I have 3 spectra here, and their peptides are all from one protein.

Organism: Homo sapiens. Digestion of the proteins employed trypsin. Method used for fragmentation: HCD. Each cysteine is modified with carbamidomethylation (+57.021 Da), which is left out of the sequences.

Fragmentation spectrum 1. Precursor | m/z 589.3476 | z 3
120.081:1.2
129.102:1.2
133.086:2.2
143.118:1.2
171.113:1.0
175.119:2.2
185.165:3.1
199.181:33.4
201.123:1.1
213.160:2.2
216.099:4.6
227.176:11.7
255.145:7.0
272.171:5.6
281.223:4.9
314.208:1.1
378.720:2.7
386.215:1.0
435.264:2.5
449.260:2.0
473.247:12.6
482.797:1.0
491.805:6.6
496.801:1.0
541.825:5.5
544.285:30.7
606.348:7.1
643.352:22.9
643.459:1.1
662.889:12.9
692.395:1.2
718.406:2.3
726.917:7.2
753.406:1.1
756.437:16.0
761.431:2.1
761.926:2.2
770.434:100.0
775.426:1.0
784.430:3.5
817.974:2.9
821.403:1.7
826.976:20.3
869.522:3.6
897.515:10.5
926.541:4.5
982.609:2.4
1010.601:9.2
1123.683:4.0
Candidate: LLSQLERGILVASNPR
Est. probability: 0.99
Fragment annotation:
175.12	y1
272.17	y2
386.22	y3
473.25	y4
544.29	y5
643.35	y6
756.44	y7
378.72	y7^2+
869.52	y8
435.26	y8^2+
926.54	y9
541.83	y10^2+
606.35	y11^2+
662.89	y12^2+
726.92	y13^2+
770.43	y14^2+
826.98	y15^2+
227.18	b2
314.21	b3
897.52	b8
449.26	b8^2+
1010.60	b9
1123.68	b10
255.15	y2-NH3
718.41	y13-NH3^2+
761.43	y14-H2O^2+
761.93	y14-NH3^2+
817.97	y15-H2O^2+
496.80	b9-H2O^2+
199.18	a2
982.61	a9
143.12	int. GI-CO
171.11	int. GI
185.17	int. LV-CO
201.12	int. LS
213.16	int. LV
216.10	int. SQ

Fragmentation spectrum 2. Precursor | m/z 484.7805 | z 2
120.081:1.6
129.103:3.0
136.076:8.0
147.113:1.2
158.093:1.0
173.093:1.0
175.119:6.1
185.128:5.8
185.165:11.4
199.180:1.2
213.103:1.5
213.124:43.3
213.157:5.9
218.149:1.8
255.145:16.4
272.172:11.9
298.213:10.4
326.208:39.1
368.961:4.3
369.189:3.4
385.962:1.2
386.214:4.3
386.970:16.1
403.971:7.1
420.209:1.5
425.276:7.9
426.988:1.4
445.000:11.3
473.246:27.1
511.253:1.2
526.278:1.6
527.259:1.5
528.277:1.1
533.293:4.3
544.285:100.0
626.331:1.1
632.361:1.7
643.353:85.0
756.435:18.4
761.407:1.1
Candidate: [Acetyl]-GILVASNPR
Est. probability: 0.99
Fragment annotation:
175.12	y1
272.17	y2
386.21	y3
473.25	y4
544.29	y5
643.35	y6
756.44	y7
213.12	b2
326.21	b3
425.28	b4
158.09	y1-NH3
255.15	y2-NH3
369.19	y3-NH3
526.28	y5-H2O
527.26	y5-NH3
626.33	y6-NH3
185.13	a2
298.21	a3

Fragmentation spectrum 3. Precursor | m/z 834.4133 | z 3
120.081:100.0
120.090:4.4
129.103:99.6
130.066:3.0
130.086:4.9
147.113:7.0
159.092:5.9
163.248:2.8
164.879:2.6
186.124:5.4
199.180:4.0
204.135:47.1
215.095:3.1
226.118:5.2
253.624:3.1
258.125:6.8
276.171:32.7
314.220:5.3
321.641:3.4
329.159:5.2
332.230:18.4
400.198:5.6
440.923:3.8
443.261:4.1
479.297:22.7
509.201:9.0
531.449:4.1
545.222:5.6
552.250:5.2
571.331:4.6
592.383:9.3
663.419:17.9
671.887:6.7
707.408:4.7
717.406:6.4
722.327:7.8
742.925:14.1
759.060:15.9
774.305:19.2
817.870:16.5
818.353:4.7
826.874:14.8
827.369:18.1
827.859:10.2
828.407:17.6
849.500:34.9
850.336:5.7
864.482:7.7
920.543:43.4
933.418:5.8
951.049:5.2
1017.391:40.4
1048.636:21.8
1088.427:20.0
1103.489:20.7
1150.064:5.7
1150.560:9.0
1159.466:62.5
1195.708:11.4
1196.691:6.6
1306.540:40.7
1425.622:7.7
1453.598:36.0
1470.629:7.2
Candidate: [Gln->pyro-Glu]-QDFREDQDAAFFKAWAIFKGK
Est. probability: 0.99
Fragment annotation:
147.11	y1
204.14	y2
332.23	y3
479.30	y4
592.38	y5
663.42	y6
849.50	y7
920.54	y8
1048.64	y9
1195.71	y10
671.89	y11^2+
707.41	y12^2+
742.93	y13^2+
759.06	y19^3+
774.31	b6
1017.39	b8
509.20	b8^2+
1088.43	b9
1159.47	b10
1306.54	b11
1453.60	b12
826.87	b14^2+
129.10	y1-H2O
130.09	y1-NH3
186.12	y2-H2O
314.22	y3-H2O
817.87	b14-H2O^2+
818.35	b14-NH3^2+
828.41	precursor-H2O^3+
258.13	int. AW
276.17	int. FK
329.16	int. AWA
120.08	imm. F
159.09	imm. W
827.37	b14^2+ M+1

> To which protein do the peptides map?
Interferon regulatory factor 9 (IRF9, Q00978).

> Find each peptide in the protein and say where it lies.
QDFREDQDAAFFKAWAIFKGK (48-68), LLSQLERGILVASNPR (271-286), GILVASNPR (278-286).

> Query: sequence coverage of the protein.
Coverage by residue: 37 of 393 (9%).